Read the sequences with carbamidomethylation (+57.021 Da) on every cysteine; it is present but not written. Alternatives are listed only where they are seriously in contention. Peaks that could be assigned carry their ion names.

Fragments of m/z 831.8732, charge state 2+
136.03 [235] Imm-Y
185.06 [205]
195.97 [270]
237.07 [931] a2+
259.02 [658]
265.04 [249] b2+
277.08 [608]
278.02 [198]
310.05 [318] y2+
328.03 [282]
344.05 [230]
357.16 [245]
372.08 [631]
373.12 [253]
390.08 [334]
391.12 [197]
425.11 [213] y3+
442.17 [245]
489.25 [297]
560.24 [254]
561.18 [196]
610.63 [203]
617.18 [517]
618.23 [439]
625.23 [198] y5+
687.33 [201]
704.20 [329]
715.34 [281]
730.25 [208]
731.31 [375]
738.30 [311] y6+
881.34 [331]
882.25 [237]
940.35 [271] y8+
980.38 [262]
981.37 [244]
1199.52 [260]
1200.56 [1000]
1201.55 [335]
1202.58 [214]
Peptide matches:
#1 TYDETLSDIEADYK: 99%
Theoretical neutral mass: 1661.7308 Da; Mass error: +0.6 ppm; Share of listed intensity explained: 21%; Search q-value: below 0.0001; Organism: Trichodesmium erythraeum; Neutral mass: 1661.732 Da; Order not shown by the fragments: T1-Y2, D3-L6, S7-D8, E10-A11, Y13-K14

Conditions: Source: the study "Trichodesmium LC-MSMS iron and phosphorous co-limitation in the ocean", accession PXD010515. Taxon: Trichodesmium erythraeum IMS101. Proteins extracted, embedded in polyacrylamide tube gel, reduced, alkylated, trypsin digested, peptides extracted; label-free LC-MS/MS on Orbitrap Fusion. Conditions of this sample: strain: IMS101. Enzymatic digestion was performed using trypsin. The experiment used Orbitrap Fusion as its mass spectrometer. Low-resolution MS/MS; allow 0.5 m/z on fragment masses.